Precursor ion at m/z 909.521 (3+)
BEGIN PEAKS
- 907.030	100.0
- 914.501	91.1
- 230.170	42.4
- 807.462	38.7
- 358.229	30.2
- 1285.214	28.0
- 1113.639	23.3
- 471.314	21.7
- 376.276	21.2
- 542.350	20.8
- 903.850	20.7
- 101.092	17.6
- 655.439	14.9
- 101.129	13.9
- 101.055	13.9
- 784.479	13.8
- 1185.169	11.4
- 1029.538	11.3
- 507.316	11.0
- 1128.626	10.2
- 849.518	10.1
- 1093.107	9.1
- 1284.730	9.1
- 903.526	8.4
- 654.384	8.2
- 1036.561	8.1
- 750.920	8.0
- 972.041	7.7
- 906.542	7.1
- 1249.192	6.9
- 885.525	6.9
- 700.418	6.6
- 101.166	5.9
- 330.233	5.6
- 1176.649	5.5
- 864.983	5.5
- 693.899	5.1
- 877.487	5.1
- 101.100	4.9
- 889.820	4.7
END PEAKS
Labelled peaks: {"230.17": "cleaved tag", "330.23": "a1", "358.23": "b1", "376.28": "y1", "471.31": "b2", "507.32": "y2", "542.35": "b3", "654.38": "y3", "655.44": "b4", "693.90": "y7^2", "700.42": "internal DINK(+229.16)", "750.92": "y8^2", "784.48": "b5", "807.46": "y9^2", "849.52": "b11^2", "864.98": "y10^2", "885.53": "b6", "903.53": "precursor-18^3", "903.85": "precursor-17^3", "907.03": "b12^2", "914.50": "y5", "972.04": "y12^2", "1029.54": "y6", "1036.56": "y13^2", "1093.11": "y14^2", "1113.64": "b8", "1128.63": "y15^2", "1176.65": "y16-17^2", "1185.17": "y16^2"}
Hits:
  (+229.16)-QLALETIDINK(+229.16)DPYFMK(+229.16) [0.99]
PTMs: a TMT 6/10/11-plex tag on the N-terminus, a TMT 6/10/11-plex tag on K11 and a TMT 6/10/11-plex tag on K17
Molecular formula: C117[13C]12H207N24[15N]3O34S
Monoisotopic mass: 2725.5333 Da
Bond coverage: 15 of 16
Precursor neutral mass: 2725.541 Da

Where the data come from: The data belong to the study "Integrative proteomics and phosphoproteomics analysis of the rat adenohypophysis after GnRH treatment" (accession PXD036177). Biological source: Rattus norvegicus. The sample: material: adenohypophysis; multiplexed conditions: negative control and GnRH (gonadorelin) treated. Digest: trypsin. Spectra were recorded on Q Exactive HF using HCD fragmentation.